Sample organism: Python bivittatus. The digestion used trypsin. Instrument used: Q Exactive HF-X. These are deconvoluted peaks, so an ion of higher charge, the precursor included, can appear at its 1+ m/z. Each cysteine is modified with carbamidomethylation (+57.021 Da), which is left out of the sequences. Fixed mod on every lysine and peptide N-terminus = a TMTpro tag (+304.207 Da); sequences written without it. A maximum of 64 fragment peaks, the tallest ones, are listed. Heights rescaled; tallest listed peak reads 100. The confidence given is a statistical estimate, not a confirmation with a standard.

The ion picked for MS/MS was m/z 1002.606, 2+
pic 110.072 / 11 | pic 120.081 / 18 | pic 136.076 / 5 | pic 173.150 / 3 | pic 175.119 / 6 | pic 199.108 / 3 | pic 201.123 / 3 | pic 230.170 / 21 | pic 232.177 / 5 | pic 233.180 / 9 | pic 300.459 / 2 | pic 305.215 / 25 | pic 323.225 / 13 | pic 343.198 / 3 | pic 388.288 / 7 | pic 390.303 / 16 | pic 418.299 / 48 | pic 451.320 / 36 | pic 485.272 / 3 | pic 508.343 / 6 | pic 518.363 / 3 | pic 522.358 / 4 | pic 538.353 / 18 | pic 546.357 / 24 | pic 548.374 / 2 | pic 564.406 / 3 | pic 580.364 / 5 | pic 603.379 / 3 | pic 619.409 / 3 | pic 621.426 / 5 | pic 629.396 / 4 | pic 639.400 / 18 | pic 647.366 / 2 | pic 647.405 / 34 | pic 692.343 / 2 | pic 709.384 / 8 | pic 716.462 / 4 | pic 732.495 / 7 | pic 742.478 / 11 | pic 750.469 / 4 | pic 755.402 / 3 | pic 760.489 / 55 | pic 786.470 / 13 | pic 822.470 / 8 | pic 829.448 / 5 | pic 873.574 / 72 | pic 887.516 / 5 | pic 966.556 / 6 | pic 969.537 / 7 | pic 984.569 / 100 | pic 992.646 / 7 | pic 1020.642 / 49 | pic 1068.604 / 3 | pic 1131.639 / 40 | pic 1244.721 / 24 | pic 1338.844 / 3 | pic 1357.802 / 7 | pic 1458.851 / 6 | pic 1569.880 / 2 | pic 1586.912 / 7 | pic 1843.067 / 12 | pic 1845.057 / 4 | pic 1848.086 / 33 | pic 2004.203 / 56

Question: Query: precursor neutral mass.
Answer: 2003.197 Da, i.e. (m/z − 1.00728) × 2.

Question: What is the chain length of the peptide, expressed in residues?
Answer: Residue count: 12.

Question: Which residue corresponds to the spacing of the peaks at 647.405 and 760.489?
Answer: The observed gap, 113.084, agrees with the residue mass of leucine or isoleucine (L/I), 113.084.

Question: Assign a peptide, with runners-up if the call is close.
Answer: IQTILFPTFTSK (99%)

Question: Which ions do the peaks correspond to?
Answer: 984.569 (y6), 873.574 (b5), 2004.203 (precursor), 760.489 (b4), 1020.642 (b6), 418.299 (b1), 1131.639 (y7), 451.320 (y1), 647.405 (b3), 305.215 (intact tag), 1244.721 (y8), 546.357 (b2), 639.400 (y3), 538.353 (y2), 120.081 (imm(F)), 390.303 (a1), 786.470 (y4), 742.478 (b4-H2O), 992.646 (a6), 732.495 (a4), 1357.802 (y9), 1586.912 (y11), 1458.851 (y10), 966.556 (y6-H2O), 887.516 (y5), 629.396 (b3-H2O), 619.409 (a3), 518.363 (a2), 199.108 (int PT), 343.198 (int QTI), 1569.880 (y11-NH3)

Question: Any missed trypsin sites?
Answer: Missed cleavages: none.

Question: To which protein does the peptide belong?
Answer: ATP-binding cassette sub-family D member 4 isoform X1 (ABCD4, A0A9F2R1Y4), residues 26 to 37.

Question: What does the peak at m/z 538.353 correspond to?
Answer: The identity of the m/z 538.353 peak is y2: the last 2 residues (SK), charge 1+.

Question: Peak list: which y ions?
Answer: y1, y2, y3, y4, y5, y6, y7, y8, y9, y10 and y11.